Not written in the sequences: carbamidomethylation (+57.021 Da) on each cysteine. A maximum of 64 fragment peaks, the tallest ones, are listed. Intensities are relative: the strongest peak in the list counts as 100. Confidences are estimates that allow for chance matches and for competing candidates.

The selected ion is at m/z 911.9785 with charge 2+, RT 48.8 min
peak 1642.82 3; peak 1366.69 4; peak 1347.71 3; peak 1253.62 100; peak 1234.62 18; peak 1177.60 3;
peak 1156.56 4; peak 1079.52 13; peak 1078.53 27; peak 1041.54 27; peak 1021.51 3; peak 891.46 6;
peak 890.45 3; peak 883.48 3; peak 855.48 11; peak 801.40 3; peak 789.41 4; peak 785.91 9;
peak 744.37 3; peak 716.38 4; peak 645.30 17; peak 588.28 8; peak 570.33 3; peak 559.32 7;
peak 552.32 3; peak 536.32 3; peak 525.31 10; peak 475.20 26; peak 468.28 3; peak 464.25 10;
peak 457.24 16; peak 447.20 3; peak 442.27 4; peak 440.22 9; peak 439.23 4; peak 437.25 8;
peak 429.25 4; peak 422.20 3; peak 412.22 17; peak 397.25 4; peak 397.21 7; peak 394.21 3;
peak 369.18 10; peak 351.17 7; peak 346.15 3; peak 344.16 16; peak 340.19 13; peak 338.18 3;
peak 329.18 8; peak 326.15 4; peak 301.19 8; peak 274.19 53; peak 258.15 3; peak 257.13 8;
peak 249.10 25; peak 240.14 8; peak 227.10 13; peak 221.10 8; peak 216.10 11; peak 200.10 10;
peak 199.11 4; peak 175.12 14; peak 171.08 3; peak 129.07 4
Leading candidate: LSGAQIPDGEFTAVVYR, probability 90%
Share of listed intensity explained: 42%
Bond coverage: 11 of 16
Protein's organism: Homo sapiens
Neutral mass: 1821.942 Da
Ion assignments: y1 at 175.12; y2 at 338.18; y3 at 437.25; y4 at 536.32; y7 at 855.48; y9 at 1041.54; y10 at 1156.56; y11 at 1253.62; y12 at 1366.69; b3 at 258.15; b4 at 329.18; b5 at 457.24; b6 at 570.33; b3-H2O at 240.14; b5-H2O at 439.23; b5-NH3 at 440.22; b6-H2O at 552.32; a4 at 301.19; a5 at 429.25; int(SGA) at 216.10; int(GAQ) at 257.13; int(SGAQ) at 344.16

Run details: Sample: Homo sapiens. MS2 fragmentation method: HCD.